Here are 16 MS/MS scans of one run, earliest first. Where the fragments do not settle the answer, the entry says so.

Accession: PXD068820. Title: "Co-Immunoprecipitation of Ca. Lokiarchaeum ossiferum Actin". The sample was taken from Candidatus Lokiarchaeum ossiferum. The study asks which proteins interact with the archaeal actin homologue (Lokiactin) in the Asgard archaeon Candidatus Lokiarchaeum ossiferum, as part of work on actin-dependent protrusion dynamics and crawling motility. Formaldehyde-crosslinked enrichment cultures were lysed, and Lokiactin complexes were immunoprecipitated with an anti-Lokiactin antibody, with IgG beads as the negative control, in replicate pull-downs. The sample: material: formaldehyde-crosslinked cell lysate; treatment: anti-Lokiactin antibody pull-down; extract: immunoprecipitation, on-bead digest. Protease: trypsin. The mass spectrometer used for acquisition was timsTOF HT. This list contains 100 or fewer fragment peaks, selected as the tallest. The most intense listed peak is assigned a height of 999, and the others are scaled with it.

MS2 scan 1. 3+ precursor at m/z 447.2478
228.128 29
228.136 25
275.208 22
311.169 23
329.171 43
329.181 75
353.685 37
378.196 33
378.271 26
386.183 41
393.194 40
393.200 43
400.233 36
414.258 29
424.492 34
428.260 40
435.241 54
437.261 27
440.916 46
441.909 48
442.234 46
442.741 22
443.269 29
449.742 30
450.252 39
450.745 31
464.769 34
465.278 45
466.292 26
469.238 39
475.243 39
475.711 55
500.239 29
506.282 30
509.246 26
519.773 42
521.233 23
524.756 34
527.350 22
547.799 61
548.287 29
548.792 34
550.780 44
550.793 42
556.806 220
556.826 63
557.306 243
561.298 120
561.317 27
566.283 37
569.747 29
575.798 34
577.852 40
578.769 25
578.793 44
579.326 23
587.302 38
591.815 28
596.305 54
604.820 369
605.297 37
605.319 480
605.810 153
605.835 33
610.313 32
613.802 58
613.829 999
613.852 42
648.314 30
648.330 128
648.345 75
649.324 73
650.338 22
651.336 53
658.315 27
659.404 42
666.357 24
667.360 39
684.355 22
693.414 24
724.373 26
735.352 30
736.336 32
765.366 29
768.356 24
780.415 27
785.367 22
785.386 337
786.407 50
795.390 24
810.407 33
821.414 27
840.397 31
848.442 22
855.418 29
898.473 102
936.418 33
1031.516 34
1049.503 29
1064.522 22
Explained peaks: 275.21 [y2 +KK]; 561.30 [y5 +N(+0.98)GN]; 648.33 [y6 +S]; 785.39 [y7 +H]; 393.20 [y7(2+)]; 898.47 [y8 +I]; 449.74 [y8(2+)]; 506.28 [y9(2+) +L]; 556.81 [y10(2+) +T]; 613.83 [y11(2+) +N]; 228.14 [b2 +IN]; 329.18 [b3 +T]; 428.26 [y4-H2O]; 768.36 [y7-NH3]; 547.80 [y10-H2O(2+)]; 548.29 [y10-NH3(2+)]; 604.82 [y11-H2O(2+)]; 605.32 [y11-NH3(2+)]; 311.17 [b3-H2O]; 524.76 [b10-NH3(2+)]; 465.28 [int TLIH]; 548.79 [y10-NH3(2+) iso1]; 557.31 [y10(2+) iso1]
Best candidate: INTLIHSN(+0.98)GNKK
Assignment confidence: probable, 90%
Runners-up: INTLIHSNGN(+0.98)KK - unlikely, 5%
Mods: deamidation on N8
Elemental formula: C57H98N18O19
Precursor error: -3.0 ppm
Explained intensity: 55%
Organism: Candidatus Lokiarchaeum

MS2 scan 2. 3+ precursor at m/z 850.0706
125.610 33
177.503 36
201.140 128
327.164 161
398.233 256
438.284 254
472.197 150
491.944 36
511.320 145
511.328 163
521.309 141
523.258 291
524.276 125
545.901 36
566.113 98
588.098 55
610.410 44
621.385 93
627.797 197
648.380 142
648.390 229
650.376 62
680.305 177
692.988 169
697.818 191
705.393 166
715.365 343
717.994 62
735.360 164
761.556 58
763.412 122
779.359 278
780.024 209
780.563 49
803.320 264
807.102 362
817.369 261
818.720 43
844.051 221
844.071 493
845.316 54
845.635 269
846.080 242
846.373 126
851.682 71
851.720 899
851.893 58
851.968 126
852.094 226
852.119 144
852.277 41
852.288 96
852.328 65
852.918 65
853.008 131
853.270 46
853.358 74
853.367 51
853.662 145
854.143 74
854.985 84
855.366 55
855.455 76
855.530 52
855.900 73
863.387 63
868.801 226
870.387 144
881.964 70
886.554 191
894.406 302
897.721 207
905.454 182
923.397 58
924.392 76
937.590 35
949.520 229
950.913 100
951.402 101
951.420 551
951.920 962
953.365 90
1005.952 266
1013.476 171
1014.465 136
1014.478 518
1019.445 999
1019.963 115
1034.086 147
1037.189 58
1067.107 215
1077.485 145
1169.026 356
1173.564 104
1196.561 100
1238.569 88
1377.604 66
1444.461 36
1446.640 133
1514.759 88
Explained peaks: 523.26 [y4]; 627.80 [y11(2+)]; 950.91 [y19(2+)]; 1019.45 [y20(2+) +H]; 398.23 [b4]; 511.33 [b5 +L]; 648.38 [b6 +H]; 705.39 [b7 +G]; 1013.48 [b21(2+)]; 1077.49 [b22(2+) +Q]; 697.82 [y13-H2O(2+)]; 844.07 [precursor-H2O(3+)]
Best candidate: VLGQLHGGPSSCSATGTNRSDQYGR
Assignment confidence: likely, 75%
Runners-up: -

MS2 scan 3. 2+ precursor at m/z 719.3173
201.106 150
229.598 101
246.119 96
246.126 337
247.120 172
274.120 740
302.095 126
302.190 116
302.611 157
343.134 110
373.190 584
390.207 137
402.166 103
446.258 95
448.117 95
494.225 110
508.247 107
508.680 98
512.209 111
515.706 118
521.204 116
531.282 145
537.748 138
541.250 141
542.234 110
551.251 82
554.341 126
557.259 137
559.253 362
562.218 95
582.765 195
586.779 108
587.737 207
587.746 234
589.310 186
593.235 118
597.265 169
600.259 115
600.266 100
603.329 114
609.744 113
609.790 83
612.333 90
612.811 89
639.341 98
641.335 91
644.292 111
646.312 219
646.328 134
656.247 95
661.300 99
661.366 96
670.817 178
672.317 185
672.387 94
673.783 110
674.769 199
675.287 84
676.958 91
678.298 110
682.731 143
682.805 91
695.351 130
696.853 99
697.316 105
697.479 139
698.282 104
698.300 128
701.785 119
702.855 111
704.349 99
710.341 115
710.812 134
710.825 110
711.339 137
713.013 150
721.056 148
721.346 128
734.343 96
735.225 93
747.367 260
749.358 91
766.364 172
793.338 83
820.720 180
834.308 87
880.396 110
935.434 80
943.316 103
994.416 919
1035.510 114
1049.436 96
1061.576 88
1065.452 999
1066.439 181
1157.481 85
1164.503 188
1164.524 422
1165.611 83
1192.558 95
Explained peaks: 446.26 [y4]; 994.42 [y9]; 1065.45 [y10 +A]; 1164.52 [y11 +V]; 582.77 [y11(2+)]; 274.12 [b2 +C(+57.02)L]; 373.19 [b3 +V]; 559.25 [b5 +AD]; 834.31 [b7 +N(+0.98)C(+57.02)]; 541.25 [b5-H2O]; 246.13 [a2]; 710.81 [precursor-NH3(2+)]
Best candidate: C(+57.02)LVADN(+0.98)C(+57.02)SAEGLK
Assignment confidence: probable, 95%
Runners-up: -
Mods: carbamidomethylation on C1, deamidation on N6 and carbamidomethylation on C7
Elemental formula: C57H96N16O23S2
Precursor error: -5.2 ppm
Explained intensity: 32%
Organism: Candidatus Lokiarchaeum

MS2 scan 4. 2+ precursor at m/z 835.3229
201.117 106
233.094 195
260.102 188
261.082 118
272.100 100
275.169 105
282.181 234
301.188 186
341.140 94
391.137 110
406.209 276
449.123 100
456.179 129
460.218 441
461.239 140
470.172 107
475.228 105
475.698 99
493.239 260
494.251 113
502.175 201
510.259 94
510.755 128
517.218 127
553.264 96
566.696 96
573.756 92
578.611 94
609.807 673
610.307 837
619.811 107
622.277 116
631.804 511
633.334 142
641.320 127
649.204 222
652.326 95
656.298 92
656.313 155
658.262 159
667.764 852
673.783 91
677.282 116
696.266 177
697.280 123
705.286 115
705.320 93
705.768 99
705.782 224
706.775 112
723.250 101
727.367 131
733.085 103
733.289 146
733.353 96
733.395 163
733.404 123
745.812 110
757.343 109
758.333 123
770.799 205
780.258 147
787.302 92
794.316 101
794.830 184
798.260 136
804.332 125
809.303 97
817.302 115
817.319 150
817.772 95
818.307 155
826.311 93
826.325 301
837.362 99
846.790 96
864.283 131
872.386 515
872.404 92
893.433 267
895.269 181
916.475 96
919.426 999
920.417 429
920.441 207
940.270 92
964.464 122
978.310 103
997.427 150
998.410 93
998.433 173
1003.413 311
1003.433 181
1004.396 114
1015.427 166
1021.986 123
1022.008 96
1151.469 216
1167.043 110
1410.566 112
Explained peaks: 275.17 [y2 +QK]; 406.21 [y3 +M]; 493.24 [y4 +S]; 656.31 [y5 +Y]; 757.34 [y6 +T]; 872.39 [y7 +D]; 1003.41 [y8 +M]; 705.29 [y11(2+) +GW(+15.99)M(+15.99)]; 770.80 [y12(2+) +M]; 798.26 [b6]; 475.23 [y4-H2O]; 667.76 [y10-H2O(2+)]; 696.27 [y11-H2O(2+)]; 502.18 [b4-H2O]; 649.20 [b5-H2O]; 780.26 [b6-H2O]; 895.27 [b7-H2O]; 233.09 [a2]; 826.31 [precursor-H2O(2+)]
Best candidate: EMGW(+15.99)M(+15.99)MDTYSMQK
Assignment confidence: possible, 40%
Runners-up: EM(+15.99)GWM(+15.99)MDTYSMQK - unlikely, 35%

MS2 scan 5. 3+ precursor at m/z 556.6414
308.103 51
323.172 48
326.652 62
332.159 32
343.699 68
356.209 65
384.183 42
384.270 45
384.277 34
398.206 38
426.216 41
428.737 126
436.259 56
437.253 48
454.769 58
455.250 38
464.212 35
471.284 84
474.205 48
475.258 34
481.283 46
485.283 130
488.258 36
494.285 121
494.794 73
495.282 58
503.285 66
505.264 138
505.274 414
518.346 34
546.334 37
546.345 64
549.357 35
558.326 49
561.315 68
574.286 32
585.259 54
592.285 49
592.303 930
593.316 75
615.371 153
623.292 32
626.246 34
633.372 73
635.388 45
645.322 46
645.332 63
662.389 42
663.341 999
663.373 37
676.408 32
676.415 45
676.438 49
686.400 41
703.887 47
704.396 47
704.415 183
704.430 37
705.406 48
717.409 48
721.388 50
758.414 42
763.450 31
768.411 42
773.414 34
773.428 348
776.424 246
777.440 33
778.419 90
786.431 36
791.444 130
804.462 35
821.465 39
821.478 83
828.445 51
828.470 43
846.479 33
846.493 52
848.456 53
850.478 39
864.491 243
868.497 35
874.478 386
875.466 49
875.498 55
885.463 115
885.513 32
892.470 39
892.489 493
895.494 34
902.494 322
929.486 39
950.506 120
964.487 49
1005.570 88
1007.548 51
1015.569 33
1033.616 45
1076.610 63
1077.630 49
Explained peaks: 505.27 [y5]; 592.30 [y6 +S]; 663.34 [y7 +A]; 776.42 [y8 +L]; 964.49 [y10 +ST]; 546.33 [b4]; 633.37 [b5 +S]; 704.40 [b6 +A]; 791.44 [b7 +S]; 892.47 [b8 +T]; 1005.57 [b9 +L]; 1076.61 [b10 +A]; 332.16 [y3-NH3]; 574.29 [y6-H2O]; 645.33 [y7-H2O]; 323.17 [y7-H2O(2+)]; 758.41 [y8-H2O]; 686.40 [b6-H2O]; 773.41 [b7-H2O]; 874.48 [b8-H2O]; 676.41 [a6]
Best candidate: (+43.01)-LLIYSASTLASGVSSR
Assignment confidence: probable, 85%
Runners-up: -
Mods: carbamylation on the N-terminus
Elemental formula: C72H122N20O25
Precursor error: +8.0 ppm
Explained intensity: 40%

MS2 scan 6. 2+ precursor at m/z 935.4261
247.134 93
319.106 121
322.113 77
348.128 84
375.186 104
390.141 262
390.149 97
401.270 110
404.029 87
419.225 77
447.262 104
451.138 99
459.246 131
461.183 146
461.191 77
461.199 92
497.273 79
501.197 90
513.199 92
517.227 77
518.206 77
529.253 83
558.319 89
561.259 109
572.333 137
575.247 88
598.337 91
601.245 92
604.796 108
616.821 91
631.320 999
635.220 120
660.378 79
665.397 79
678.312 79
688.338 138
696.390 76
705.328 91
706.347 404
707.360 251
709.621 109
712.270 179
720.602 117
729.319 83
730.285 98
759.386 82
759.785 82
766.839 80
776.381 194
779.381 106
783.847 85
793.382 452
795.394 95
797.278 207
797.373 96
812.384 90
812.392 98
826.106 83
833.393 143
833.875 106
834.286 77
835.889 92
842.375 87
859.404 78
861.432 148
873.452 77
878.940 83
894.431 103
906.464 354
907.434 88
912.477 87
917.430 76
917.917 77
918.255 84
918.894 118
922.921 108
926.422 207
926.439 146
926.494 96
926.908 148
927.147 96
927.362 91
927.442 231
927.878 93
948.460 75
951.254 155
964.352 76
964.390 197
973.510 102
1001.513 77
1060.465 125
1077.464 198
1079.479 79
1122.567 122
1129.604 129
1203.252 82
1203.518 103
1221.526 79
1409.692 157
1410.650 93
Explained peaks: 572.33 [y6]; 973.51 [y9 +IC(+57.02)Q]; 1129.60 [y11 +GV]; 797.28 [b8]; 926.42 [precursor-NH3(2+)]
Best candidate: STMM(+15.99)SGEGVIC(+57.02)QLTGPGK via the M+1 peak
Assignment confidence: unlikely, 25%
Runners-up: STM(+15.99)MSGEGVIC(+57.02)QLTGPGK via the M+1 peak - unlikely, 5%; MNKSMVHDQMTVYER via the M+1 peak - unlikely, 5%

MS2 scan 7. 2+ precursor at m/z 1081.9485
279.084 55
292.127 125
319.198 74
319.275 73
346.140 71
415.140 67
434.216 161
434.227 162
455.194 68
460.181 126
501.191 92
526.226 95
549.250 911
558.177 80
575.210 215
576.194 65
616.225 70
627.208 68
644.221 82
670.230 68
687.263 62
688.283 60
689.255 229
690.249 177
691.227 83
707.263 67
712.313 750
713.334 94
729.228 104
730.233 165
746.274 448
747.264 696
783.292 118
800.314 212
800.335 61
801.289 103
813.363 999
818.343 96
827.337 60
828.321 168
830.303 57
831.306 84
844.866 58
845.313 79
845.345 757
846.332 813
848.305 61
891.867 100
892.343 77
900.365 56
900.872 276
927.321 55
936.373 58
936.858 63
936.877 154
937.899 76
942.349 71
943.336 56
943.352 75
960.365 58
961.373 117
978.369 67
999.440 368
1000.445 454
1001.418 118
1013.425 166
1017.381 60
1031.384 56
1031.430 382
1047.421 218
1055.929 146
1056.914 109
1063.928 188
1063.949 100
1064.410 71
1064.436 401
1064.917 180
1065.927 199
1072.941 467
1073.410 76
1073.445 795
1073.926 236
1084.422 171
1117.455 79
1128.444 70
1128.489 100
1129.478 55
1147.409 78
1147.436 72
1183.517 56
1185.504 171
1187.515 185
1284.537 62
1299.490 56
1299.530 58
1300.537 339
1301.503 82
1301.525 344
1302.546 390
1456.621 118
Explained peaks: 319.20 [y3 +ATK]; 434.23 [y4 +D]; 549.25 [y5 +D]; 712.31 [y6 +Y]; 813.36 [y7 +T]; 999.44 [y8 +W]; 1128.49 [y9 +E]; 1185.50 [y10 +G]; 1300.54 [y11 +D]; 1456.62 [y13 +GV]; 900.87 [y16(2+) +N(+0.98)DN]; 936.37 [y17(2+) +A]; 292.13 [b2 +QY]; 707.26 [b6]; 978.37 [b9 +GVD]; 891.87 [y16-H2O(2+)]; 892.34 [y16-NH3(2+)]; 346.14 [b3-NH3]; 460.18 [b4-H2O]; 575.21 [b5-H2O]; 576.19 [b5-NH3]; 689.26 [b6-H2O]; 746.27 [b7-H2O]; 747.26 [b7-NH3]; 845.35 [b8-H2O]; 846.33 [b8-NH3]; 960.37 [b9-H2O]; 1017.38 [b10-H2O]; 1147.41 [b11-NH3]; 1072.94 [precursor-H2O(2+)]; 1073.45 [precursor-NH3(2+)]; 1000.45 [y8 iso1]
Best candidate: QYAN(+0.98)DNGVDGEWTYDDATK
Assignment confidence: possible, 55%
Runners-up: QYANDN(+0.98)GVDGEWTYDDATK - unlikely, 35%
Organism: Streptococcus sp.

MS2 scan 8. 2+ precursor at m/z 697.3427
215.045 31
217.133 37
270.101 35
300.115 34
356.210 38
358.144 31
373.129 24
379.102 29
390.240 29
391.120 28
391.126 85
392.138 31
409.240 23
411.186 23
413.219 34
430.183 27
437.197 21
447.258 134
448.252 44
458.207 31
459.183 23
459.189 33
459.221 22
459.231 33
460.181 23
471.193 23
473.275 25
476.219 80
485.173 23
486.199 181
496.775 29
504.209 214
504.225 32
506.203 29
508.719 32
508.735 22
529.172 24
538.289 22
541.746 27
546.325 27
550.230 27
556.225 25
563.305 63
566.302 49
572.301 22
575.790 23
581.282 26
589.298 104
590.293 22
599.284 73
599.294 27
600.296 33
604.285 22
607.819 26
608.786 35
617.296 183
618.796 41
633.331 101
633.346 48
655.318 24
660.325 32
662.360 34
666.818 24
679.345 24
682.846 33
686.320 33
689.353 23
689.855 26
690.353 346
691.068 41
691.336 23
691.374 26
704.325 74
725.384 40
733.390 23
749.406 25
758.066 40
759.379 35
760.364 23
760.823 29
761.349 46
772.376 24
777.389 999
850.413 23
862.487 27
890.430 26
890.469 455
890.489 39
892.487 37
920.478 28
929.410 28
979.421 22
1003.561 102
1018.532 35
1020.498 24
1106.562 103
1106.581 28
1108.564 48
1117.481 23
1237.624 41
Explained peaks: nothing assigned
Best candidate: no reliable match

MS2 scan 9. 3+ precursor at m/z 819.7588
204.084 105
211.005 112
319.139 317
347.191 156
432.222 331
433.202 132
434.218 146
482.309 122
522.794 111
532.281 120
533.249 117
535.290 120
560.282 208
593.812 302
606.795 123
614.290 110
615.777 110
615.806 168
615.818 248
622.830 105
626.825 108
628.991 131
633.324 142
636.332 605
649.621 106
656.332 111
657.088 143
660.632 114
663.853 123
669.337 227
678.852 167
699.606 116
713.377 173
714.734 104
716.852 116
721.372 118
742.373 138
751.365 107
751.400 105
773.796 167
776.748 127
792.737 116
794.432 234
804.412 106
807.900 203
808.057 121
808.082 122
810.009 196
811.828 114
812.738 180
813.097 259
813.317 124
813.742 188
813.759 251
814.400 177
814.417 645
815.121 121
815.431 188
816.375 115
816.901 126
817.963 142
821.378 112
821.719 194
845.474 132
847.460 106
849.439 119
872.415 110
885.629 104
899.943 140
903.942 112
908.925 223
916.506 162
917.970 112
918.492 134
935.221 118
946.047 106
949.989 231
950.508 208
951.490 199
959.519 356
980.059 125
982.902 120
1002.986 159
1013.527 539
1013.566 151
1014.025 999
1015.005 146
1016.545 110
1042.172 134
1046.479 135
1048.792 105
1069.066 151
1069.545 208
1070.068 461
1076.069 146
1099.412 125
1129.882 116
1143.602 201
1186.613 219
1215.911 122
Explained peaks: nothing assigned
Best candidate: no confident match

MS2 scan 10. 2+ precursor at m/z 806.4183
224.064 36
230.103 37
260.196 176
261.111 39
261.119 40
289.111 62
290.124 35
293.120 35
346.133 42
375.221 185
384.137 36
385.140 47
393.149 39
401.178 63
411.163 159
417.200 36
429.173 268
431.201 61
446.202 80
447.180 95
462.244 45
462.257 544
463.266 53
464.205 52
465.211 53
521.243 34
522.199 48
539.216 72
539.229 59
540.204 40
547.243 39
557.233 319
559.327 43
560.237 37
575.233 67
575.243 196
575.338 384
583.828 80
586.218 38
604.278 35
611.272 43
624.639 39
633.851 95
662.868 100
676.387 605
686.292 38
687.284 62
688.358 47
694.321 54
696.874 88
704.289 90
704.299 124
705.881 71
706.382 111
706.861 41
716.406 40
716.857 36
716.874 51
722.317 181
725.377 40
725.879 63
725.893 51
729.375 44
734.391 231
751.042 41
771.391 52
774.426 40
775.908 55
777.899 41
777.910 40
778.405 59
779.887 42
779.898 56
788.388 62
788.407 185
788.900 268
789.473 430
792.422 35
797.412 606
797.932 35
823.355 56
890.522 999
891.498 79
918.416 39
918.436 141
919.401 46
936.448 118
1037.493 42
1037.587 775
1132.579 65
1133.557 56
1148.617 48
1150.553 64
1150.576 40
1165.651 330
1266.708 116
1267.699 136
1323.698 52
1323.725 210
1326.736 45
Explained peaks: 575.34 [y5]; 676.39 [y6 +T]; 789.47 [y7 +I]; 777.91 [y13(2+)]; 547.24 [b5]; 694.32 [b6 +F]; 823.36 [b7 +E]; 936.45 [b8 +I]; 1037.49 [b9 +T]; 918.44 [b8-H2O]; 797.41 [precursor-H2O(2+)]; 778.41 [y13(2+) iso1]
Best candidate: GDNIFFEITKDSIL
Assignment confidence: possible, 40%
Runners-up: -

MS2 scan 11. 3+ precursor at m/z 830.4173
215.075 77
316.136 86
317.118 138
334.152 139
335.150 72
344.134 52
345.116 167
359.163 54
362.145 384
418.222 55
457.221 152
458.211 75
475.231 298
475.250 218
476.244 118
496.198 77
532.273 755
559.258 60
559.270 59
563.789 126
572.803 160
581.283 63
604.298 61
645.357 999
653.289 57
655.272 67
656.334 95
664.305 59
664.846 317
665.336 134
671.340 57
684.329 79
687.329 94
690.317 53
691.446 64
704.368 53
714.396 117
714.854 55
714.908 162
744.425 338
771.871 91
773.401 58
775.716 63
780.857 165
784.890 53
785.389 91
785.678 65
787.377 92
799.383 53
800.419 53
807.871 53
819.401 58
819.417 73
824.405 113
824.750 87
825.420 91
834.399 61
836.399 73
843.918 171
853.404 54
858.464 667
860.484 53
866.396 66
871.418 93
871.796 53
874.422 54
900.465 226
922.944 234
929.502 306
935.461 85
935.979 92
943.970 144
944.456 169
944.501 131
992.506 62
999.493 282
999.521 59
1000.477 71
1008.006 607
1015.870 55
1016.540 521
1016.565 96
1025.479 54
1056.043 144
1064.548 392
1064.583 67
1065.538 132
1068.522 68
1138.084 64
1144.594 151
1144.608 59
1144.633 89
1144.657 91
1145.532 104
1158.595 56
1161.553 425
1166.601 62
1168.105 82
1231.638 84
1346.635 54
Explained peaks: 475.25 [y4]; 532.27 [y5 +G]; 645.36 [y6 +L]; 744.43 [y7 +V]; 858.46 [y8 +N]; 929.50 [y9 +A]; 1016.54 [y10 +S]; 1144.59 [y11 +Q]; 572.80 [y11(2+)]; 1231.64 [y12 +S]; 664.85 [y13(2+) +P]; 843.92 [y16(2+) +KDD]; 900.47 [y17(2+) +L]; 943.97 [y18(2+) +S]; 1064.55 [y20(2+) +IQ]; 1138.08 [y21(2+) +F]; 1166.60 [y22(2+) +G]; 215.08 [b2 +(+43.01)-NG]; 362.15 [b3 +F]; 475.23 [b4 +I]; 690.32 [b6 +QS]; 1161.55 [b10]; 581.28 [b10(2+)]; 780.86 [b14(2+)]; 922.94 [b17(2+) +ANV]; 1008.01 [b19(2+) +LG]; 999.52 [y10-NH3]; 563.79 [y11-H2O(2+)]; 656.33 [y13-NH3(2+)]; 935.46 [y18-NH3(2+)]; 1056.04 [y20-NH3(2+)]; 344.13 [b3-H2O]; 345.12 [b3-NH3]; 457.22 [b4-H2O]; 458.21 [b4-NH3]; 785.39 [b7-H2O]; 664.31 [b12-H2O(2+)]; 771.87 [b14-H2O(2+)]; 807.87 [b15-NH3(2+)]; 999.49 [b19-NH3(2+)]; 334.15 [a3]; 824.41 [precursor-H2O(3+)]; 824.75 [precursor-NH3(3+)]
Best candidate: (+43.01)-NGFIQSLKDDPSQSANVLGEAQK
Assignment confidence: unlikely, 35%
Runners-up: -

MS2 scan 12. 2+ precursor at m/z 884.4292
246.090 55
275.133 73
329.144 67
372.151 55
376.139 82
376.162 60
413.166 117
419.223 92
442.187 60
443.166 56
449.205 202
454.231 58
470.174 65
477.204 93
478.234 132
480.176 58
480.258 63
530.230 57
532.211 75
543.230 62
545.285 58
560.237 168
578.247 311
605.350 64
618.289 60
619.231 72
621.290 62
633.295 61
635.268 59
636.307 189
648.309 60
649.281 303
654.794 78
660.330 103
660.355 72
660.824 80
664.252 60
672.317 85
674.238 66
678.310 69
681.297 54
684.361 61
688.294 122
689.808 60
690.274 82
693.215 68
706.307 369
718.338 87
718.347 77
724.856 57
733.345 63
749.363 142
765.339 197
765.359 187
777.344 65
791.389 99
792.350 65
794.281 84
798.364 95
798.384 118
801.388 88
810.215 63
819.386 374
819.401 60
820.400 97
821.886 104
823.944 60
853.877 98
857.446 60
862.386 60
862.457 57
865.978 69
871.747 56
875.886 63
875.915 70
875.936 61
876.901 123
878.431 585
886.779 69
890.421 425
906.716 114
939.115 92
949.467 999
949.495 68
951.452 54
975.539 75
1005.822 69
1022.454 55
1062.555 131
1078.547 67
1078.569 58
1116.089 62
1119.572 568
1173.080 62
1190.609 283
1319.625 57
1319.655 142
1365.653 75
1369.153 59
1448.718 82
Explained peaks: nothing assigned
Best candidate: unassigned

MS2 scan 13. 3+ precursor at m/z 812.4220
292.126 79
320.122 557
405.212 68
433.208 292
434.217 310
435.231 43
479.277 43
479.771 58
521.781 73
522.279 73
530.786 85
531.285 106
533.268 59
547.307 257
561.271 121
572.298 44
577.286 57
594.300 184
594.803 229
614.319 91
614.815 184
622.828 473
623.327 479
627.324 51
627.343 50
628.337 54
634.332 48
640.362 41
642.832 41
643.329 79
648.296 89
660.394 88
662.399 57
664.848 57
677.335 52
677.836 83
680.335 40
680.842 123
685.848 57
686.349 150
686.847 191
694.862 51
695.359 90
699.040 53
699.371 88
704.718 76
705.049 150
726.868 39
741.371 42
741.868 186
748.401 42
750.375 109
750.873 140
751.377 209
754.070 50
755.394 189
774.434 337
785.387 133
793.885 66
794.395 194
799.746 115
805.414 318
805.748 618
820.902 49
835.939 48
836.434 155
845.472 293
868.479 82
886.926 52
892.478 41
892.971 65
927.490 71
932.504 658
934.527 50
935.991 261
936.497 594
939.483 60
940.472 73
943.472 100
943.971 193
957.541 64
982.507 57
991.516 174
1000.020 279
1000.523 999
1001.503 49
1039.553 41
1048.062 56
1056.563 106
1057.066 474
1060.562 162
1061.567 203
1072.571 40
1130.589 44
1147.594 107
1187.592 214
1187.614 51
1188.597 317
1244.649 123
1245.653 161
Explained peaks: nothing assigned
Best candidate: unknown

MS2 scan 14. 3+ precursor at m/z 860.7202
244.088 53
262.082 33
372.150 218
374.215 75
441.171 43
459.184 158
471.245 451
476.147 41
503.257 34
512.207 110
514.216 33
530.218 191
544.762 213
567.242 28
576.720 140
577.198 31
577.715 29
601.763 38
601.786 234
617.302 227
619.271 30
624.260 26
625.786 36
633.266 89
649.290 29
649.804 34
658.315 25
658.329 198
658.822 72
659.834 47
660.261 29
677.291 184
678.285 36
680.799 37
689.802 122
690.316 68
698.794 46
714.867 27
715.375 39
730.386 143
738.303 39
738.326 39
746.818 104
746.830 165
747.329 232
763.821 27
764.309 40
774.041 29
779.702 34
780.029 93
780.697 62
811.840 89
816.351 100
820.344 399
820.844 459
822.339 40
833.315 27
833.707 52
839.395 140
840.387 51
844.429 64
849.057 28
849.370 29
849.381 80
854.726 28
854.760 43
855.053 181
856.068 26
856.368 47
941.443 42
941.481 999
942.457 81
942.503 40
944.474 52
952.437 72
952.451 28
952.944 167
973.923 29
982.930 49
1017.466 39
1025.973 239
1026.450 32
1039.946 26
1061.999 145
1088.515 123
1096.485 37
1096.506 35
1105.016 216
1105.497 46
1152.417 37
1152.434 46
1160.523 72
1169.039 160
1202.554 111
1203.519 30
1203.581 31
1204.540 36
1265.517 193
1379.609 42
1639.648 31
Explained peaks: nothing assigned
Best candidate: unassigned

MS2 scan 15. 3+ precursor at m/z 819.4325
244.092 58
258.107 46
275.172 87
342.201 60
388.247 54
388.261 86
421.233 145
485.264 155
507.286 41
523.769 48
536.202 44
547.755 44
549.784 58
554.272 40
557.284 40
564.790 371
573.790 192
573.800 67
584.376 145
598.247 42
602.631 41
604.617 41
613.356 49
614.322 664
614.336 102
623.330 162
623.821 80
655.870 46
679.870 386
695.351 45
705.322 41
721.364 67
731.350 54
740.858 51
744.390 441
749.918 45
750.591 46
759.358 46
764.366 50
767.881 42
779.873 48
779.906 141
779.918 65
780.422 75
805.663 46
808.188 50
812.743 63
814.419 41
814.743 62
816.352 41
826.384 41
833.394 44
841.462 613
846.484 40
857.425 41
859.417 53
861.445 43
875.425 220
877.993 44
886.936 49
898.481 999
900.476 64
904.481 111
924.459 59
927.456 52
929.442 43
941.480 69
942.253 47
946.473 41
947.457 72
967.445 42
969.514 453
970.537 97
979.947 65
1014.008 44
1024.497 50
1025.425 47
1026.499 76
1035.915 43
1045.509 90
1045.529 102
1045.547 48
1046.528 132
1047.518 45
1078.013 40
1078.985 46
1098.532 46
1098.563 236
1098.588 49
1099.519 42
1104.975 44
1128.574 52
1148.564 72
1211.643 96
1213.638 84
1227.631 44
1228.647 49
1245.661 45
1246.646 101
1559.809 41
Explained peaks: nothing assigned
Best candidate: none found

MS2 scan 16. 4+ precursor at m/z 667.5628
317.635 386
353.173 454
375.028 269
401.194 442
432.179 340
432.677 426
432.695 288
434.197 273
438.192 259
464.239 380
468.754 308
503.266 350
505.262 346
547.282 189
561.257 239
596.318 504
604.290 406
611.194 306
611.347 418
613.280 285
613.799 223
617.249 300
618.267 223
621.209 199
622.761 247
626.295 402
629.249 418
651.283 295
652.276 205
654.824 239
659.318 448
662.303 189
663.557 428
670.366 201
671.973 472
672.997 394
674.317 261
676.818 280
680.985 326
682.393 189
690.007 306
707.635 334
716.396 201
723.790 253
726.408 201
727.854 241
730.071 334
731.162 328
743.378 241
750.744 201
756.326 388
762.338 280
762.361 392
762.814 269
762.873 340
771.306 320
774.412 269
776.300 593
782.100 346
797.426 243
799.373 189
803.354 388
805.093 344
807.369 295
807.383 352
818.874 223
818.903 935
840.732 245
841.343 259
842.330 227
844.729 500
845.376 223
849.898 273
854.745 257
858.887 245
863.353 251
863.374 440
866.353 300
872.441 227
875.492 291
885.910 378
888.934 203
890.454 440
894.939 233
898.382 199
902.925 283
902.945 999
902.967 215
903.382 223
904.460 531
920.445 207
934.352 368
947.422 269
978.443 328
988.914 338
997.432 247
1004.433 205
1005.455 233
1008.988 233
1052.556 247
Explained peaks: nothing assigned
Best candidate: none found